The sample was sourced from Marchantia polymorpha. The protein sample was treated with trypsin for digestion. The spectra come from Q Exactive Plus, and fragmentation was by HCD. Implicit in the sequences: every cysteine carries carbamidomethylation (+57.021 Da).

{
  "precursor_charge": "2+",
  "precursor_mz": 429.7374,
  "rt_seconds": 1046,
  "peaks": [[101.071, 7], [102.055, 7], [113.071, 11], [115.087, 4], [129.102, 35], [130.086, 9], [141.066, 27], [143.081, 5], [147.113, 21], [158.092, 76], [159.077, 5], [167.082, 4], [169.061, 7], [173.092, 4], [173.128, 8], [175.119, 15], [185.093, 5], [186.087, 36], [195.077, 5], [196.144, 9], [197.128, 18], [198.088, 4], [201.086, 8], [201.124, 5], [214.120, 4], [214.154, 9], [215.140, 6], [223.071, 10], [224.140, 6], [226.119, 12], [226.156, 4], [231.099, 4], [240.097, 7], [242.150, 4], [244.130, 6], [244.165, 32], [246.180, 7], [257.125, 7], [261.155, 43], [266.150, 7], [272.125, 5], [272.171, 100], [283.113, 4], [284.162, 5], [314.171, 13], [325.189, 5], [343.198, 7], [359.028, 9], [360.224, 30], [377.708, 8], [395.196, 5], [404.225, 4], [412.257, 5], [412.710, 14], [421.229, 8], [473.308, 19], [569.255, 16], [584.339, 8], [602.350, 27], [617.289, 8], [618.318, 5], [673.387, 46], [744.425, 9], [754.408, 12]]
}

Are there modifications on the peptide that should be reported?
No, none to report.

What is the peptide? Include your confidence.
NAAEIVNK
P(correct): 99%

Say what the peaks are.
y(1) at 147.113, y(2) at 261.155, y(3) at 360.224, y(4) at 473.308, y(5) at 602.350, y(6) at 673.387, y(7) at 744.425, b(2) at 186.087, b(3) at 257.125, y(1)-H2O at 129.102, y(1)-NH3 at 130.086, y(2)-NH3 at 244.130, y(3)-NH3 at 343.198, y(5)-H2O at 584.339, b(2)-NH3 at 169.061, b(3)-NH3 at 240.097, a(2) at 158.092, int(AA-CO) at 115.087, int(AA) at 143.081, int(AE-CO) at 173.092, int(AE) at 201.086, int(VN) at 214.120, int(AAE) at 272.125, int(AEI) at 314.171, imm. E at 102.055